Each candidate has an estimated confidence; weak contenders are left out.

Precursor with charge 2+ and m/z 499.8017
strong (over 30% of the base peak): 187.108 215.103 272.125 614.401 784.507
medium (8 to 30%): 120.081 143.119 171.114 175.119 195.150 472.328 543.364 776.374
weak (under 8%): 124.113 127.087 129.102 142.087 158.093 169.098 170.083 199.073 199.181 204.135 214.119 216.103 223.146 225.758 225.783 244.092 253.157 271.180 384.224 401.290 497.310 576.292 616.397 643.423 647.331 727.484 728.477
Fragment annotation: 143.12 -> internal GL-CO, 158.09 -> y1-NH3, 171.11 -> internal GL, 175.12 -> y1, 187.11 -> a2, 214.12 -> internal AAA, 215.10 -> b2, 271.18 -> y2-NH3, 272.13 -> b3, 401.29 -> y3, 472.33 -> y4, 543.36 -> y5, 614.40 -> y6, 727.48 -> y7, 784.51 -> y8
Best candidate: DVGLAAALLR (0.99)
Modifications: none; Precursor error: -3.2 ppm; Explained intensity: 74%; Bond coverage: 7 of 9; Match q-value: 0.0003; Precursor neutral mass: 997.589 Da; Stretches of unproven order: D1-V2

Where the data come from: The biological source of the sample is Triticum aestivum. Experimental condition: material: protoplasts; genotype: transient expression of TaSGT1-GFP; treatment: bait TaSGT1-GFP; time: 16 h after transfection; extract: immunoprecipitation eluate. Proteins were digested with trypsin. Fragmented by HCD.